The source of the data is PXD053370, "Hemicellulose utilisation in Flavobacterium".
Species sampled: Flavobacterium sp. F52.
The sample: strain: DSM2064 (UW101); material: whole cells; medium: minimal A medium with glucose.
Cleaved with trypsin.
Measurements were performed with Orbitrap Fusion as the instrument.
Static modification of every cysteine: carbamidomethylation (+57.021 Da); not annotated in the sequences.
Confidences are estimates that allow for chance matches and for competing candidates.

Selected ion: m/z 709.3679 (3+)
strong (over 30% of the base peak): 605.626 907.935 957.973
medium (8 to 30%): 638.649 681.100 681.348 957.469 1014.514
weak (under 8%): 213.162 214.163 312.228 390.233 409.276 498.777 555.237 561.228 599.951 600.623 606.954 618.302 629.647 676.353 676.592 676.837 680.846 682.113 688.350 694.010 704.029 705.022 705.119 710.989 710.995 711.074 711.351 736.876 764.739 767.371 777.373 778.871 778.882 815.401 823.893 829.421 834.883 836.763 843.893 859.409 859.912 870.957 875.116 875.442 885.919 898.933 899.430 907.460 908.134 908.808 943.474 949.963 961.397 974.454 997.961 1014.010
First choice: VLVPANYDREDFIFGKDK - 0.90
Mods: none
Formula: C98H148N24O29
Intensity explained: 61%
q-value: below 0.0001
Measured neutral mass: 2125.082 Da
Order taken from the database: N6-G15, K16-K18
Marked peaks: 907.935 (y(15) 2+); 605.626 (y(15) 3+); 957.973 (y(16) 2+ 13C); 957.469 (y(16) 2+); 638.649 (y(16) 3+); 859.912 (y(14) 2+ 13C); 859.409 (y(14) 2+); 823.893 (y(13) 2+); 312.228 (b(3)); 1014.010 (y(17) 2+); 899.430 (y(15)-NH3 2+); 409.276 (b(4)); 561.228 (int. PANYD); 390.233 (y(3)); 898.933 (y(15)-H2O 2+)